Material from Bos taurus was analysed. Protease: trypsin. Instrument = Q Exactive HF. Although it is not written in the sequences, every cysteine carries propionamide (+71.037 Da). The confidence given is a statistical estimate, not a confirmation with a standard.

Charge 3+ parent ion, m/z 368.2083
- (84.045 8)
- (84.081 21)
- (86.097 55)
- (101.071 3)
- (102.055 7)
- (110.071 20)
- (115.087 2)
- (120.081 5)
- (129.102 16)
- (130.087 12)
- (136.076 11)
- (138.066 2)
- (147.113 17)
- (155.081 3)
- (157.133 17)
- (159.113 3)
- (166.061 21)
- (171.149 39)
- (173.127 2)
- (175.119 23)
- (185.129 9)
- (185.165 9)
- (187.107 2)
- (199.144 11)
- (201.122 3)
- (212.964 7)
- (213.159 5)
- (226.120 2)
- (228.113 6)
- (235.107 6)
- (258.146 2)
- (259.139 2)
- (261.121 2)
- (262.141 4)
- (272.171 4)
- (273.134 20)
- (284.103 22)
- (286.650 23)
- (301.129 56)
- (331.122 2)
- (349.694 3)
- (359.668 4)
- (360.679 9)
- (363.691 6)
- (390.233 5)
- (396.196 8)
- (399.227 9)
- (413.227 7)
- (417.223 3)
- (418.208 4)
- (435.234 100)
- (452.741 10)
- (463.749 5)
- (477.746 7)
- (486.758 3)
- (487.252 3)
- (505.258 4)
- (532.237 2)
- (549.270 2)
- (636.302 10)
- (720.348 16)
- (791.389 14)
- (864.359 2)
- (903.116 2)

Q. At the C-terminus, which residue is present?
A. K = lysine.

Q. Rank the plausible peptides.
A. VVLASQDKDK (99%)

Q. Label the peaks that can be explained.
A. immonium L/I 86.097 | a2 171.149 | immonium K-NH3 84.081 | y1 147.113 | y1-H2O 129.102 | y6 720.348 | y7 791.389 | y1-NH3 130.087 | b2 199.144 | y8^2 452.741 | y6^2 360.679 | y7^2 396.196 | immonium Q-NH3 84.045 | y3 390.233 | y2 262.141 | y4 505.258 | y4-H2O 487.252 | immonium Q 101.071 | y3-NH3^2 187.107 | int. SQD 331.122

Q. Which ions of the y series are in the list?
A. y1, y2, y3, y4, y6, y7 and y8.